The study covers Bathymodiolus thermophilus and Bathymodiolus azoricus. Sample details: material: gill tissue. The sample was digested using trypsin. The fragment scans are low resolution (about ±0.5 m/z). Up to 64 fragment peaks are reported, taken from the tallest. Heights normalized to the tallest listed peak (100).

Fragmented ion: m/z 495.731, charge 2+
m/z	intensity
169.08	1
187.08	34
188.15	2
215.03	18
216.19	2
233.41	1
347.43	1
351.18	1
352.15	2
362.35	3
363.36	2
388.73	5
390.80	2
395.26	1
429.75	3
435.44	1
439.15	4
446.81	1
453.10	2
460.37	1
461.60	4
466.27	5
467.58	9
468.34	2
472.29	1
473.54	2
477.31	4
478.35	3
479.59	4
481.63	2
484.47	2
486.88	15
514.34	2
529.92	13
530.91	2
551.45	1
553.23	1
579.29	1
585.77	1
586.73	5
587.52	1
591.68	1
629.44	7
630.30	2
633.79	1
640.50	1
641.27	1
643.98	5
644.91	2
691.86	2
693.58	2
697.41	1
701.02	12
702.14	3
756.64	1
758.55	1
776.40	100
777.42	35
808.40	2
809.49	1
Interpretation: DVFDYGFK (firm, 99%)
Modified residues: none
Molecular formula: C48H63N9O14
Intensity explained: 64%
Bond coverage: 3 of 7
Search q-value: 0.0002
Precursor neutral mass: 989.447 Da
Ion assignments: a2 = 187.08 | b2 = 215.03 | b3 = 362.35 | y6(2+) = 388.73 | b4 = 477.31 | precursor-H2O(2+) = 486.88 | y4 = 514.34 | y5 = 629.44 | y5+i = 630.30 | y6 = 776.40 | y6+i = 777.42